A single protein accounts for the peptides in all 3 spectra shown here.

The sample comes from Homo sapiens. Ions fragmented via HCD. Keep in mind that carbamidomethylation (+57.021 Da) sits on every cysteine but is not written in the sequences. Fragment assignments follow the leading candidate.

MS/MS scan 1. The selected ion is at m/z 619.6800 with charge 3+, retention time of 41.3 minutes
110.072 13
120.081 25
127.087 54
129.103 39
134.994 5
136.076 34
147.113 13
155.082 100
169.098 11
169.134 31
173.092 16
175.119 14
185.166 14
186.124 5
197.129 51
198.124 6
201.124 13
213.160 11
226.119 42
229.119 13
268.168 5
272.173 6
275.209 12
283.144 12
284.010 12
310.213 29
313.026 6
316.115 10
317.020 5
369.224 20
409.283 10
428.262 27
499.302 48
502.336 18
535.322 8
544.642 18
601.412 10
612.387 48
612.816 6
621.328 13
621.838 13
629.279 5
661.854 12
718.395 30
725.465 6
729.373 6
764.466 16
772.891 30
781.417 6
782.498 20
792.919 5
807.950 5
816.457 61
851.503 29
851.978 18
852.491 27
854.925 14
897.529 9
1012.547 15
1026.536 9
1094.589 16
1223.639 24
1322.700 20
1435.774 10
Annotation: 147.113 [y1 +K] | 275.209 [y2 +K] | 502.336 [y4 +NL] | 601.412 [y5 +V] | 764.466 [y6 +Y] | 851.503 [y7 +S] | 1094.589 [y9 +NE] | 1223.639 [y10 +E] | 1322.700 [y11 +V] | 661.854 [y11(2+)] | 1435.774 [y12 +I] | 718.395 [y12(2+)] | 816.457 [y14(2+) +PV] | 544.642 [y14(3+)] | 851.978 [y15(2+) +A] | 155.082 [b2 +GP] | 226.119 [b3 +A] | 535.322 [b6 +PVI] | 129.103 [y1-H2O] | 807.950 [y14-NH3(2+)] | 127.087 [a2] | 198.124 [a3] | 169.098 [int PA] | 169.134 [int PV-CO] | 185.166 [int VI-CO] | 197.129 [int PV] | 201.124 [int VE-CO] | 213.160 [int VI] | 229.119 [int VE] | 268.168 [int APV] | 310.213 [int PVI] | 409.283 [int PVIV] | 136.076 [Y immonium]
Putative IDs:
#1 GPAPVIVENESYVNLKK | near certain, 99%

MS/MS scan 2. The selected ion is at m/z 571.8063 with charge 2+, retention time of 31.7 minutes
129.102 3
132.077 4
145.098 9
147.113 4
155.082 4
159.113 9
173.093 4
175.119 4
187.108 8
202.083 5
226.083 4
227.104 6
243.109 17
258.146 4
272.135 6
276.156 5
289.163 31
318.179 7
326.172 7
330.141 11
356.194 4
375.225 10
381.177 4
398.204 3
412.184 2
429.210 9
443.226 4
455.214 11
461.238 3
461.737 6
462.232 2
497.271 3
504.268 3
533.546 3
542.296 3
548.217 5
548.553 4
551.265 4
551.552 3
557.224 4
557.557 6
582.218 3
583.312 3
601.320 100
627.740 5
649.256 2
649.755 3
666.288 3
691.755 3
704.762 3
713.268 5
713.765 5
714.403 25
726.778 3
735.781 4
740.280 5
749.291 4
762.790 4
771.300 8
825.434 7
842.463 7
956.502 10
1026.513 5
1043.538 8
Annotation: 147.113 [y1 +K] | 276.156 [y2 +E] | 375.225 [y3 +V] | 504.268 [y4 +E] | 601.320 [y5 +P] | 714.403 [y6 +I] | 842.463 [y7 +Q] | 956.502 [y8 +N] | 1043.538 [y9 +S] | 187.108 [b2 +VS] | 429.210 [b4 +NQ] | 542.296 [b5 +I] | 129.102 [y1-H2O] | 258.146 [y2-H2O] | 583.312 [y5-H2O] | 825.434 [y7-NH3] | 1026.513 [y9-NH3] | 412.184 [b4-NH3] | 159.113 [a2] | 202.083 [int SN] | 227.104 [int PE] | 243.109 [int NQ] | 326.172 [int PEV] | 330.141 [int SNQ] | 356.194 [int NQI] | 443.226 [int SNQI] | 455.214 [int PEVE]
Putative IDs:
#1 VSNQIPEVEK | near certain, 99%

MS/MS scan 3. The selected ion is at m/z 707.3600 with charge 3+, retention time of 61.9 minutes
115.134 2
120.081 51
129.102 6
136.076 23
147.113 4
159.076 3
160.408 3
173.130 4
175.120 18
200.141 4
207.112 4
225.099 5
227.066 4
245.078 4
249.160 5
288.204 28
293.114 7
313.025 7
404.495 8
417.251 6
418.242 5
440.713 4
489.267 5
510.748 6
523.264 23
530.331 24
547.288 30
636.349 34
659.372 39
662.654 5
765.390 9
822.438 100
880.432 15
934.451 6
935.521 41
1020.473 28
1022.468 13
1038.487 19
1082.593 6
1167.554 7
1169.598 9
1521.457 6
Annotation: 175.120 [y1 +R] | 288.204 [y2 +I] | 417.251 [y3 +E] | 530.331 [y4 +L] | 659.372 [y5 +E] | 822.438 [y6 +Y] | 935.521 [y7 +L] | 1082.593 [y8 +F] | 225.099 [b2 +SH] | 523.264 [b5 +LNA] | 636.349 [b6 +I] | 765.390 [b7 +E] | 440.713 [b8(2+) +D] | 1038.487 [b10 +AS] | 1020.473 [b10-H2O] | 510.748 [b10-H2O(2+)] | 1167.554 [b11-H2O] | 159.076 [int AS] | 227.066 [int ED-H2O] | 245.078 [int ED] | 293.114 [int YE] | 120.081 [F immonium] | 136.076 [Y immonium]
Putative IDs:
#1 SHLNAIEDASFLYELEIR | near certain, 99%

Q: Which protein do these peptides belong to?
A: Putative ATP-dependent RNA helicase DHX57 (DHX57, Q6P158).

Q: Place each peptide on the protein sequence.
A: SHLNAIEDASFLYELEIR (341-358), VSNQIPEVEK (464-473), GPAPVIVENESYVNLKK (485-501).

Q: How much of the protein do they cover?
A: In residues: 45 of 1386, or 3%.